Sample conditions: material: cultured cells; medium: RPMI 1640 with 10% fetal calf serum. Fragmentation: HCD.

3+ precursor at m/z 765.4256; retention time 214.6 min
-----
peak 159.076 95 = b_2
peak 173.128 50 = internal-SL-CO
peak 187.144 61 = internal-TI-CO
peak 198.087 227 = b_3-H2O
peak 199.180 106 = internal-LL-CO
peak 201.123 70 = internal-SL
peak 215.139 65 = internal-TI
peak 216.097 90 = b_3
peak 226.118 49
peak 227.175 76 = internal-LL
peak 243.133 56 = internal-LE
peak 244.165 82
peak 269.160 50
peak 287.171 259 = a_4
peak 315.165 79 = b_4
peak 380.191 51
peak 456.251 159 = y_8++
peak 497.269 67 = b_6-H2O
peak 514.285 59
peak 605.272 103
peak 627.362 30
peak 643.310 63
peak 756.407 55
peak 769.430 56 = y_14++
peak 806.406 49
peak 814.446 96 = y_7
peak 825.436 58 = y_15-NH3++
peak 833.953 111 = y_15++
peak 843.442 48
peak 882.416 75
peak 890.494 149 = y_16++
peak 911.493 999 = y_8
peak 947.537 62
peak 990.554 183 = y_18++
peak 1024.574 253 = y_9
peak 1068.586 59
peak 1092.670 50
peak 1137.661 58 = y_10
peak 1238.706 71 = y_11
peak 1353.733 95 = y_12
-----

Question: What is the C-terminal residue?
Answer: Lysine (K)

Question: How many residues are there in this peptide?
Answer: The peptide is 22 residues long.

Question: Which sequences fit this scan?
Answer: ASGVSLLEALDTILPPTRPTDK
Estimated probability: 99%
Could also be: none